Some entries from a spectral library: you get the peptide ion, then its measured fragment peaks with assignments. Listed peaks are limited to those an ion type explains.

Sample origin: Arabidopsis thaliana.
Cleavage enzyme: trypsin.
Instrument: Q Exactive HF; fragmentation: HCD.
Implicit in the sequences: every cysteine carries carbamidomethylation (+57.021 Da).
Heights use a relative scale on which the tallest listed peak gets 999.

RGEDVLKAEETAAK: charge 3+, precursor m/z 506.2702
129.1022 = 962 "y1-H2O"
130.0859 = 222 "y1-NH3"
147.1129 = 226 "y1"
218.1491 = 138 "y2"
289.1857 = 99 "y3"
329.1837 = 39 "KAE internal"
343.1678 = 35 "b3"
390.2342 = 116 "y4"
424.2294 = 46 "y8²⁺"
426.2395 = 121 "b8-H2O²⁺"
431.1749 = 45 "AEET internal"
441.1743 = 114 "b4-NH3"
458.1991 = 999 "b4"
519.2724 = 46 "y5"
557.2687 = 474 "b5"
642.3546 = 266 "a6"
648.3181 = 118 "y6"
670.3507 = 452 "b6"
719.3557 = 340 "y7"
798.4470 = 50 "b7"
847.4449 = 129 "y8"
Certainty: 99%